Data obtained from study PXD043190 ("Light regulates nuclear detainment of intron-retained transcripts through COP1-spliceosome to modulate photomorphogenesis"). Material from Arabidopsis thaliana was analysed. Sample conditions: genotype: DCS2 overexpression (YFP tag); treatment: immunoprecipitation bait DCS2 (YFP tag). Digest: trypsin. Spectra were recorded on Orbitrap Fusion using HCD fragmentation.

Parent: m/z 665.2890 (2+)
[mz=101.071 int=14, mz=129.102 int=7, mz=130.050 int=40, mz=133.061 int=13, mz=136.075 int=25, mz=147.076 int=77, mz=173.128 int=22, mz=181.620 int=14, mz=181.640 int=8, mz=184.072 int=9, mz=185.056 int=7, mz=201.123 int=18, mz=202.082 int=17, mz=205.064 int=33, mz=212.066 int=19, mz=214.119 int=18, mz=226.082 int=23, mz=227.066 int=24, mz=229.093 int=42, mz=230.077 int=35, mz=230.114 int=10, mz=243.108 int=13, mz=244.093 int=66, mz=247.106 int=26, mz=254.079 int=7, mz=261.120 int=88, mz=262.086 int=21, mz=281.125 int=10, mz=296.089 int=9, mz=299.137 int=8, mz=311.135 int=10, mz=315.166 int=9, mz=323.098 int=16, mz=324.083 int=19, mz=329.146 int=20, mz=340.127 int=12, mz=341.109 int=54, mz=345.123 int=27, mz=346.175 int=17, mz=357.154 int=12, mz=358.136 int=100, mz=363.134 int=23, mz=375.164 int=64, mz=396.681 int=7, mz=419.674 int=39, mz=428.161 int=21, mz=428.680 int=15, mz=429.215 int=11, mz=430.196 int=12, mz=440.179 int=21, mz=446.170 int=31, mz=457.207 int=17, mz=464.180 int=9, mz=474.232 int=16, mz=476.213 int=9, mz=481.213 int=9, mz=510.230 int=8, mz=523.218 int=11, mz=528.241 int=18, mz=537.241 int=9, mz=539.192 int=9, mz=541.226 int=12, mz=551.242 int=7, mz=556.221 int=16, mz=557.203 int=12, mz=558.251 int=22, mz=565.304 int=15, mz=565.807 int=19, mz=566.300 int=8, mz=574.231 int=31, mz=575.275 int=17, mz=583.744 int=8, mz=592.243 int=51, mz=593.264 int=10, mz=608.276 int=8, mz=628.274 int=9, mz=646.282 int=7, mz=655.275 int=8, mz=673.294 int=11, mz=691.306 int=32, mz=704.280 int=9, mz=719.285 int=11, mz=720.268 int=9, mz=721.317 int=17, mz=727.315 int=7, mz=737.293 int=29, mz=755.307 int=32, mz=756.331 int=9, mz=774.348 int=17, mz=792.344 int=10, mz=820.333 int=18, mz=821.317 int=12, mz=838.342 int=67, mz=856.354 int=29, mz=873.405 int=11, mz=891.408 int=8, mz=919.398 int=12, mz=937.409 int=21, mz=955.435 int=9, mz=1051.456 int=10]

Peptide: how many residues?
Peptide length = 12 residues.

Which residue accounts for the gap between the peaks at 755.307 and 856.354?
The gap equals 101.047 and corresponds to threonine (T), which has a residue mass of 101.048.

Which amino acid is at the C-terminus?
Q, glutamine.

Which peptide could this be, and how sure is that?
- M[Oxidation]GGTTQYTVNNQ (99%)

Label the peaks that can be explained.
  101.071 imm. Q
  130.050 y1-17
  136.075 imm. Y
  147.076 y1
  173.128 int(TV-28)
  201.123 int(TV)
  205.064 b2
  214.119 int(VN)
  229.093 int(NN)
  230.114 int(TQ)
  243.108 y2-18
  244.093 y2-17
  261.120 y2
  262.086 b3
  299.137 b4-64
  315.166 int(TVN)
  345.123 b4-18
  357.154 y3-18
  358.136 y3-17
  363.134 b4
  375.164 y3
  446.170 b5-18
  457.207 y4-17
  464.180 b5
  474.232 y4
  528.241 b6-64
  558.251 y5-17
  574.231 b6-18
  575.275 y5
  592.243 b6
  691.306 b7-64
  721.317 y6-17
  737.293 b7-18
  755.307 b7
  838.342 b8-18
  856.354 b8
  937.409 b9-18
  955.435 b9
  1051.456 b10-18

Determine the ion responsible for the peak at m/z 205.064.
Ion b2 is the peak at m/z 205.064: the first 2 residues (MG), charge 1+.